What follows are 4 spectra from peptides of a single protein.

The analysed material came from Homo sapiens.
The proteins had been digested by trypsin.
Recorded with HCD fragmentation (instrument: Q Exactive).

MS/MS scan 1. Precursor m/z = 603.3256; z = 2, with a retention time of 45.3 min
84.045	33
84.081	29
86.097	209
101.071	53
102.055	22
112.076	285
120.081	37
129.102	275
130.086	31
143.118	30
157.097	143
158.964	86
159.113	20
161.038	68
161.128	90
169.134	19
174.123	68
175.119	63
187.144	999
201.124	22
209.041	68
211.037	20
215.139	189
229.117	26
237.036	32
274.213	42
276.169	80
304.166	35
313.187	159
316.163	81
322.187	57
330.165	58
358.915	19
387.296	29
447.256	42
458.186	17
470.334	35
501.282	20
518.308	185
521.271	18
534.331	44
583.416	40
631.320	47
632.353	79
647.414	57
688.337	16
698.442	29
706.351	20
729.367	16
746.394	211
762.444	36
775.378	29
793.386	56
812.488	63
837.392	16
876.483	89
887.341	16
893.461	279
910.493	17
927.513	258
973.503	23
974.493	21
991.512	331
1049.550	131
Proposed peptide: GVK(fo)FNNPVFR
Match confidence: 0.90
Not ruled out: n/a
Annotated peaks:
immonium F 120.08
a2 129.10
b2 157.10
y1 175.12
b3 313.19
y2 322.19
y4-NH3 501.28
y4 518.31
y5 632.35
b6 688.34
y6-NH3 729.37
y6 746.39
y7 893.46
y8 1049.55

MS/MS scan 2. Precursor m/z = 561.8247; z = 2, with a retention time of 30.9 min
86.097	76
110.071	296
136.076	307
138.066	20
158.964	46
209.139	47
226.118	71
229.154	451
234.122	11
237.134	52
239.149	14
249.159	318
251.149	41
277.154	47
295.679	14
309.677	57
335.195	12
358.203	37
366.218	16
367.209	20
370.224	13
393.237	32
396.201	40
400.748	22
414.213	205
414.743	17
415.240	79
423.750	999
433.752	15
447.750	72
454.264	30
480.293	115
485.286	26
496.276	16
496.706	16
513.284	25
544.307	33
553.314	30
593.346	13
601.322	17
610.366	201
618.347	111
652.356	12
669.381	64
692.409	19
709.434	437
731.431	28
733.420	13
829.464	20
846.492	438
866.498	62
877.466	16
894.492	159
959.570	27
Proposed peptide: YLHVRPQPL
Match confidence: 0.99
Not ruled out: n/a
Annotated peaks:
immonium L/I 86.10
immonium H 110.07
immonium Y 136.08
int(HV-CO) 209.14
int(PQ) 226.12
y2 229.15
int(HV) 237.13
a2 249.16
int(LH) 251.15
b2 277.15
b5²⁺ 335.20
int(HVR) 393.24
b3-H2O 396.20
b3 414.21
y7-NH3²⁺ 415.24
y7²⁺ 423.75
b7²⁺ 447.75
y4 454.26
y8²⁺ 480.29
a4 485.29
b8²⁺ 496.28
b4 513.28
parent-NH3²⁺ 553.31
y5 610.37
b5-NH3 652.36
b5 669.38
y6-NH3 692.41
y6 709.43
y7-NH3 829.46
y7 846.49
a7 866.50
b7-NH3 877.47
b7 894.49
y8 959.57

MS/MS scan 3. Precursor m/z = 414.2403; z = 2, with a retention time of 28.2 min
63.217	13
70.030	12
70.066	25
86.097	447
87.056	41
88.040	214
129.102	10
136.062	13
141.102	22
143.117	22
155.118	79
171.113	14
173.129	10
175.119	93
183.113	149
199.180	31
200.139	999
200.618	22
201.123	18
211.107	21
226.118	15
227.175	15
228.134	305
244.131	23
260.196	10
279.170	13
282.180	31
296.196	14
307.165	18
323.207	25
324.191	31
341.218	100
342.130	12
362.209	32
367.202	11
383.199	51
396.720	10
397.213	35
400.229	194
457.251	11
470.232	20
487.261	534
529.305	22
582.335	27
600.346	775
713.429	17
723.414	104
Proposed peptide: NLLSPQR
Match confidence: 0.98
Not ruled out: n/a
Annotated peaks:
immonium P 70.07
immonium L/I 86.10
a1 87.06
int(LS-CO) 173.13
y1 175.12
int(LS-H2O) 183.11
int(LL-CO) 199.18
a2 200.14
int(LS) 201.12
b2-NH3 211.11
int(PQ) 226.12
int(LL) 227.18
b2 228.13
y4²⁺ 244.13
b3-H2O 323.21
b3-NH3 324.19
b3 341.22
y3-NH3 383.20
y3 400.23
y4-NH3 470.23
y4 487.26
y5-H2O 582.34
y5 600.35
y6 713.43

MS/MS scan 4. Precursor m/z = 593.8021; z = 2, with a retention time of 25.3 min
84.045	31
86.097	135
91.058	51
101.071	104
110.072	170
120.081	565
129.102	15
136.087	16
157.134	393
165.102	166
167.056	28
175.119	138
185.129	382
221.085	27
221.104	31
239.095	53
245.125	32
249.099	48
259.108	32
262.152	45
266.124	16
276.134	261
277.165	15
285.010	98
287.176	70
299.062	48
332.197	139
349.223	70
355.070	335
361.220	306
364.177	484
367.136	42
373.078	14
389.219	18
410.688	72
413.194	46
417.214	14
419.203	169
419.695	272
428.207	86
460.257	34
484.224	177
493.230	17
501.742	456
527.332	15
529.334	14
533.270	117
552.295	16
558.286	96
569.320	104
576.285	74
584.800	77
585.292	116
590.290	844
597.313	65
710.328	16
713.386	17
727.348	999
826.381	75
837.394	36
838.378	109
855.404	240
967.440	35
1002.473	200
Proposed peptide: ALFQHGGDVSR
Match confidence: 0.99
Not ruled out: n/a
Annotated peaks:
immonium Q-NH3 84.05
immonium L/I 86.10
immonium Q 101.07
immonium H 110.07
immonium F 120.08
a2 157.13
y1 175.12
b2 185.13
y2-NH3 245.13
y2 262.15
int(QH) 266.12
int(FQ) 276.13
b3 332.20
y3 361.22
y7²⁺ 364.18
int(HGGD) 367.14
int(LFQ) 389.22
int(FQH) 413.19
y8-H2O²⁺ 419.20
y8-NH3²⁺ 419.70
y8²⁺ 428.21
b4 460.26
y9-NH3²⁺ 493.23
y9²⁺ 501.74
y5 533.27
y10²⁺ 558.29
a5 569.32
parent-H2O²⁺ 584.80
parent-NH3²⁺ 585.29
y6 590.29
b5 597.31
y7-NH3 710.33
y7 727.35
b8 826.38
y8-H2O 837.39
y8-NH3 838.38
y8 855.40
y9 1002.47

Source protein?
E3 ubiquitin-protein ligase RNF31 (RNF31, Q96EP0).

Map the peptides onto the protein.
NLLSPQR (85-91), GVKFNNPVFR (97-106), ALFQHGGDVSR (597-607), YLHVRPQPL (1033-1041).

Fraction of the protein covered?
They cover 37 of 1072 residues (3%).